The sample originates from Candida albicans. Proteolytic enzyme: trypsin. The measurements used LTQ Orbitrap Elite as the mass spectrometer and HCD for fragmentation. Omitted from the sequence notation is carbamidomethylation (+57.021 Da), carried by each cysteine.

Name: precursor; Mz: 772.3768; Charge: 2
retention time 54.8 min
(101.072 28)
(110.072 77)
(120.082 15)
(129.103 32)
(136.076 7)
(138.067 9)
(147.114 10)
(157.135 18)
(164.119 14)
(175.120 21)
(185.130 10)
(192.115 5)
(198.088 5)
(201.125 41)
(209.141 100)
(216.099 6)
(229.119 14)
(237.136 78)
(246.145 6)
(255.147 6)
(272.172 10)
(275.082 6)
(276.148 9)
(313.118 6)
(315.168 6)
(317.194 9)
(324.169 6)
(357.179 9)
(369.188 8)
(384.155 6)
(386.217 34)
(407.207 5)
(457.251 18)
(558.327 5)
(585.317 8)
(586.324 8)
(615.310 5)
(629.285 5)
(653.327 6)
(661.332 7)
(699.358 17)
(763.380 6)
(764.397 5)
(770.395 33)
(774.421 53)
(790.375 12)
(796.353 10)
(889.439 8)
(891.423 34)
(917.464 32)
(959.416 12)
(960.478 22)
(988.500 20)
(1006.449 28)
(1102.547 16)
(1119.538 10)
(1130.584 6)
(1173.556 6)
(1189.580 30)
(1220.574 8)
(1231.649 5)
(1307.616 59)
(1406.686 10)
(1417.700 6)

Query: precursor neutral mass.
The m/z less the proton mass (1.00728), all multiplied by 2, is 1542.739 Da.

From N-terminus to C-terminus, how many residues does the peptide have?
Peptide length = 14 residues.

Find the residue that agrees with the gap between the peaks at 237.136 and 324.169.
For a gap of 87.033, the match is serine (S), with residue mass 87.032.

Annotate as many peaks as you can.
- imm H, 110.072
- y1, 175.120
- internal-LN[Deamidated]-CO, 201.125
- a2, 209.141
- internal-LN[Deamidated], 229.119
- b2, 237.136
- y2-NH3, 255.147
- y2, 272.172
- b3, 324.169
- b4-H2O, 407.207
- b6, 653.327
- y8, 891.423
- y9, 1006.449
- y10, 1119.538
- y11, 1220.574
- y12, 1307.616
- y13, 1406.686

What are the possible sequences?
HVSTLN[Deamidated]GTCMAVPR
Est. probability: 99%

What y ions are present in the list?
y1, y2, y8, y9, y10, y11, y12 and y13.

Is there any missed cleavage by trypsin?
The peptide contains none.

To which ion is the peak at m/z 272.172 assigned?
The signal at m/z 272.172 is annotated y2: the last 2 residues (PR), charge 1+.